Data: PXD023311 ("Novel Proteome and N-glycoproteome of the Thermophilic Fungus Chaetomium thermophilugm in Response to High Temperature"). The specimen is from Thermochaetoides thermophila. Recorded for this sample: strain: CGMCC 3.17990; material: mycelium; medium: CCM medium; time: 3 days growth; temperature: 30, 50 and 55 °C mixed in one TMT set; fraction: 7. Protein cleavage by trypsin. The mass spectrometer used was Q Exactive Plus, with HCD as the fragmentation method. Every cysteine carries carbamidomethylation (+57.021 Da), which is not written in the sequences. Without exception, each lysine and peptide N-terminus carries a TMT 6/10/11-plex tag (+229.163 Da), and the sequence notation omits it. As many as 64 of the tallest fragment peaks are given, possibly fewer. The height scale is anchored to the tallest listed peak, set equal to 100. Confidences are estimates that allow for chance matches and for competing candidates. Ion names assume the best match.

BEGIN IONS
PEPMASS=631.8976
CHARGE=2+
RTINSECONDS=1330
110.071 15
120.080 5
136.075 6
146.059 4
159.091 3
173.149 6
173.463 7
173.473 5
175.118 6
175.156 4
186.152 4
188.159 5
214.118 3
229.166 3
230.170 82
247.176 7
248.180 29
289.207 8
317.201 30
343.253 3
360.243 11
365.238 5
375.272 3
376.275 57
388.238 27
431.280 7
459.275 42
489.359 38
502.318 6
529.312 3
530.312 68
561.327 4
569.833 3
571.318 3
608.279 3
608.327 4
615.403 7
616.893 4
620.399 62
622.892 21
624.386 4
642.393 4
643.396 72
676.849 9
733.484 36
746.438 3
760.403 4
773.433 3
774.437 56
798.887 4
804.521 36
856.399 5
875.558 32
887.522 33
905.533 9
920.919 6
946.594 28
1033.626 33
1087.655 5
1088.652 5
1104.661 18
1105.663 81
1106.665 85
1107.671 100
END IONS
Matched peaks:
| m/z | ion |
|---|---|
| 230.170 | whole tag |
| 643.396 | b5+ |
| 530.312 | b4+ |
| 620.399 | y3+ |
| 376.275 | y1+ |
| 774.437 | b6+ |
| 459.275 | b3+ |
| 489.359 | y2+ |
| 733.484 | y4+ |
| 804.521 | y5+ |
| 887.522 | b7+ |
| 875.558 | y6+ |
| 317.201 | b1+ |
| 946.594 | y7+ |
| 388.238 | b2+ |
| 622.892 | precursor-H2O++ |
| 360.243 | a2+ |
| 289.207 | a1+ |
| 431.280 | a3+ |
| 615.403 | a5+ |
| 502.318 | a4+ |
| 214.118 | internal AAA |
| 746.438 | a6+ |
First choice: SAAAIMLK - 0.99
Modified residues: only the fixed ones
Theoretical neutral mass: 1261.7834 Da
Mass error: -2.2 ppm
Matched intensity: 60%
Bonds covered: 7 of 7
Neutral mass: 1261.781 Da